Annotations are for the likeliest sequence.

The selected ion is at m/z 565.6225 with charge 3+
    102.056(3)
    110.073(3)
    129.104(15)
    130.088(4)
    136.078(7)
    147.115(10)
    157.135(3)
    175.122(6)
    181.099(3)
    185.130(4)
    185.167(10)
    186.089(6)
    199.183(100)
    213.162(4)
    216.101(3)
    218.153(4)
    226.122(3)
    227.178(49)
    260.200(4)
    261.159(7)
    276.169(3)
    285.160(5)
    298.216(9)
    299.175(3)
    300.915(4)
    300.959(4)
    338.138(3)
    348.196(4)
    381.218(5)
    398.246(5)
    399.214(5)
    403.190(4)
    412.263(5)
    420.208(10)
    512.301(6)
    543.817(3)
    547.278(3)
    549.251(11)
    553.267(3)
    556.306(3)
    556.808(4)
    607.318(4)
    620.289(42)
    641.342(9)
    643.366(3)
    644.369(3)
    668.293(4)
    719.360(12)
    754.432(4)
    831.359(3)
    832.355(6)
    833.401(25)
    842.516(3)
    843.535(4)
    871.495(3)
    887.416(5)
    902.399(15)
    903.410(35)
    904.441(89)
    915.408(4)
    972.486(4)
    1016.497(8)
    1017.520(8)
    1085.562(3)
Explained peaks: 175.122 [y1 +R] | 399.214 [y3 +SH] | 512.301 [y4 +I] | 641.342 [y5 +E] | 754.432 [y6 +I] | 216.101 [a2] | 102.056 [imm E] | 110.073 [imm H]
First choice: NEQTHMSIIEISHR (prob. 0.90)
PTMs: none
Chemical formula: C70H115N23O24S
Precursor error: +14.8 ppm
Bonds covered: 5 of 13

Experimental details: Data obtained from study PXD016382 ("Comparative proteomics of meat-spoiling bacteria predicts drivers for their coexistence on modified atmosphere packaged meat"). The sample: material: bacterial cells; medium: meat simulation medium; time: exponential growth phase. Digestion of the proteins employed trypsin. These are HCD spectra acquired on Q Exactive HF-X.